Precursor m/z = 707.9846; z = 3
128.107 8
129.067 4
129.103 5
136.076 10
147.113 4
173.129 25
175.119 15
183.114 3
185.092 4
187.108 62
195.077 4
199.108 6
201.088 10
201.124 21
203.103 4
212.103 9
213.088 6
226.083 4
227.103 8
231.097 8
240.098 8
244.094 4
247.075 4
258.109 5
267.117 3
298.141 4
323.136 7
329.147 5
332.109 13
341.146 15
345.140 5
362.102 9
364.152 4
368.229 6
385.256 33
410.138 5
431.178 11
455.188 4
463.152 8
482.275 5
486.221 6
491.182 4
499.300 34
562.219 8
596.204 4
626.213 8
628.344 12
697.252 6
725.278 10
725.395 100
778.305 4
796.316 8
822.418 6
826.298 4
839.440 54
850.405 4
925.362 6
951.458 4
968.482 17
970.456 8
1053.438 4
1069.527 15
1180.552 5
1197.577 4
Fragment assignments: 725.395 (y6); 839.440 (y7); 499.300 (y4); 385.256 (y3); 173.129 (a2); 201.124 (b2); 968.482 (y8); 341.146 (internal ENP); 175.119 (y1); 1069.527 (y9); 332.109 (internal TDD); 628.344 (y5); 431.178 (b4); 136.076 (immonium Y); 725.278 (b6); 201.088 (internal AE); 362.102 (internal DDM); 212.103 (internal NP); 240.098 (internal EQ-H2O); 562.219 (b5); 231.097 (internal TE); 463.152 (internal TDDM); 227.103 (internal PE); 796.316 (b7); 323.136 (internal ENP-H2O); 822.418 (y7-NH3); 213.088 (internal TE-H2O); 368.229 (y3-NH3); 199.108 (internal PE-CO); 925.362 (b8); 482.275 (y4-NH3); 258.109 (internal EQ); 1180.552 (y10-NH3); 345.140 (internal TEN); 329.147 (internal AEQ); 410.138 (internal DMY); 203.103 (internal TE-CO); 244.094 (internal EN); 247.075 (internal DM); 951.458 (y8-NH3); 298.141 (b3-H2O); 226.083 (internal EN-H2O); 455.188 (internal NPEN); 778.305 (b7-H2O); 1197.577 (y10); 364.152 (internal YAE); 183.114 (b2-H2O)
Top hit: VTDDMYAEQTENPENPLR, very strong, 99%
Intensity explained: 80%
Backbone bonds with an ion: 14 of 17
Protein match: Transcriptional regulator QRICH1 (QRICH1, Q2TAL8)
Order not fixed by the main ion series: V1-T2, P16-L17

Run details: The sample material stems from Homo sapiens. Proteins were digested with trypsin. The peptide ions were fragmented by HCD.